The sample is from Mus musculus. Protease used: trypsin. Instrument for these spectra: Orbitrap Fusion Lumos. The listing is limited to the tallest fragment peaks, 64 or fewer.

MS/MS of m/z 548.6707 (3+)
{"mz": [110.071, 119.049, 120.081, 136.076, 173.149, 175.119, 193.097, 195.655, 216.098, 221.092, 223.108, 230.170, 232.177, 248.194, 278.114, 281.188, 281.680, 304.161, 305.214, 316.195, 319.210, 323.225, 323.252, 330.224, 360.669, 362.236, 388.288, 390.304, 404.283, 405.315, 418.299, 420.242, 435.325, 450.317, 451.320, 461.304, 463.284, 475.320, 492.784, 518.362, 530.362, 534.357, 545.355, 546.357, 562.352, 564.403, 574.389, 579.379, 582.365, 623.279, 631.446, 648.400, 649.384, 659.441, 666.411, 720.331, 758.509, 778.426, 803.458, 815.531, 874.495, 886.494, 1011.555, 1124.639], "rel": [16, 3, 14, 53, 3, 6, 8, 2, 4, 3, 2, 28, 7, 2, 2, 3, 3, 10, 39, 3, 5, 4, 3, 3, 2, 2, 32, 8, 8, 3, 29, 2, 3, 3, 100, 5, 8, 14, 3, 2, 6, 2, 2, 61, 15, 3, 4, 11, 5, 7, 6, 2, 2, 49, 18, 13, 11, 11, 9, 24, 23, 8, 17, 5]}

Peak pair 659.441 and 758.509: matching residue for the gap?
The residue matching the gap of 99.068 is valine (V), residue mass 99.068.

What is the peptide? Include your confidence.
[+304.2071]-IQLVGYSQK[+304.2071] (prob. 99%)

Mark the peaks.
451.320,y(1)
579.379,y(2)
666.411,y(3)
886.494,y(5)
418.299,b(1)
546.357,b(2)
659.441,b(3)
758.509,b(4)
815.531,b(5)
562.352,y(2)-NH3
281.680,y(2)-NH3++
648.400,y(3)-H2O
649.384,y(3)-NH3
390.304,a(1)
518.362,a(2)
631.446,a(3)
193.097,int GY-CO
216.098,int SQ
221.092,int GY
136.076,Y immonium
305.214,cleaved tag

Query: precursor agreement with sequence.
Against the calculated m/z of 548.6707, the error is 0.0 ppm.